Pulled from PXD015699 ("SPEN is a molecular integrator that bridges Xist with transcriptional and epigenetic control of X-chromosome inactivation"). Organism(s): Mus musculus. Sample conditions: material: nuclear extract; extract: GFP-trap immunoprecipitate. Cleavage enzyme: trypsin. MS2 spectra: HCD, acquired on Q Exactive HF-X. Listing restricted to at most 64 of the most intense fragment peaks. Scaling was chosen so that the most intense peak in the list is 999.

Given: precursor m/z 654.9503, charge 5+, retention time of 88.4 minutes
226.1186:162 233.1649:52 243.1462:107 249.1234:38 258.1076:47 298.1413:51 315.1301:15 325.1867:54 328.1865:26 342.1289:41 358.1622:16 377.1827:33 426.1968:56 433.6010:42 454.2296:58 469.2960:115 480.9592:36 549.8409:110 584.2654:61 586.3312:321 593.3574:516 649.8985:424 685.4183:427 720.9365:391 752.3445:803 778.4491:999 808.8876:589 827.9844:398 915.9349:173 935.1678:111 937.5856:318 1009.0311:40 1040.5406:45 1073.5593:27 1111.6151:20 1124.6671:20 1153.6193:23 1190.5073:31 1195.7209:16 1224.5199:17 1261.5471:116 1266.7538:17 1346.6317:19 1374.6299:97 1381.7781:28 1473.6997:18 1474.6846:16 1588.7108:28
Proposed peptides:
* NKPEDYQGGRTGEAIVDAALSALRQLVKDR [very likely, 90%]
Formula: C139H232N44O47 | Theoretical neutral mass: 3269.7117 Da | Matched intensity: 75% | Cleavages seen: 10 of 29 | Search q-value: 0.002 | Protein: Protein disulfide-isomerase A6 (Pdia6, Q922R8) | Measured neutral mass: 3269.715 Da | Residues whose order the peaks leave open: N1-K2, P3-D5, Y6-A14, A22-R30
Peak assignments:
226.1186 162 b(2)-NH3+
233.1649 52 n/a
243.1462 107 b(2)+
249.1234 38 n/a
258.1076 47 int(GEA)
298.1413 51 n/a
315.1301 15 n/a
325.1867 54 n/a
328.1865 26 int(IVD)
342.1289 41 int(PED)
358.1622 16 n/a
377.1827 33 n/a
426.1968 56 n/a
433.6010 42 y(11)+++
454.2296 58 n/a
469.2960 115 n/a
480.9592 36 y(13)+++
549.8409 110 y(9)++
584.2654 61 b(5)+
586.3312 321 n/a
593.3574 516 y(10)++
649.8985 424 y(11)++
685.4183 427 y(12)++
720.9365 391 y(13)++
752.3445 803 b(14)++
778.4491 999 y(14)++
808.8876 589 b(15)++
827.9844 398 y(15)++
915.9349 173 b(17)++
935.1678 111 n/a
937.5856 318 n/a
1009.0311 40 n/a
1040.5406 45 n/a
1073.5593 27 n/a
1111.6151 20 n/a
1124.6671 20 n/a
1153.6193 23 n/a
1190.5073 31 n/a
1195.7209 16 n/a
1224.5199 17 n/a
1261.5471 116 n/a
1266.7538 17 n/a
1346.6317 19 n/a
1374.6299 97 n/a
1381.7781 28 n/a
1473.6997 18 n/a
1474.6846 16 n/a
1588.7108 28 n/a